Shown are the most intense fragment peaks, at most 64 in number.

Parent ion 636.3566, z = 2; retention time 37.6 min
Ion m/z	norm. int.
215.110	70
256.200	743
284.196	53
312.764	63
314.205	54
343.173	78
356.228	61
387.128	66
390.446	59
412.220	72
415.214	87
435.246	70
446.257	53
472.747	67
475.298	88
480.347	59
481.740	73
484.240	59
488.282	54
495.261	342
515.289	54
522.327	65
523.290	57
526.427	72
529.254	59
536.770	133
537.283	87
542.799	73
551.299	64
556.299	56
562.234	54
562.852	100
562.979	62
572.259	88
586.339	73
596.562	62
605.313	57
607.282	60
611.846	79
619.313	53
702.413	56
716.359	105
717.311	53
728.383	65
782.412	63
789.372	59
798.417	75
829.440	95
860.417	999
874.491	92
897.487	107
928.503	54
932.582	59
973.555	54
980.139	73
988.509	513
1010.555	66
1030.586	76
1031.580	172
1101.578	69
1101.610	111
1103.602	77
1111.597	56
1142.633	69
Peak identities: {"860.417": "y7", "988.509": "y8", "1101.610": "y9", "551.299": "y9^2", "284.196": "b2", "798.417": "b6", "897.487": "b7", "1010.555": "b8", "256.200": "a2"}
Putative IDs: {"(+57.02)-LLKPEC(+57.02)VLDK": "likely, 70%"}
Precursor neutral mass: 1270.699 Da

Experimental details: Origin (species): Homo sapiens. The protein sample was treated with trypsin for digestion.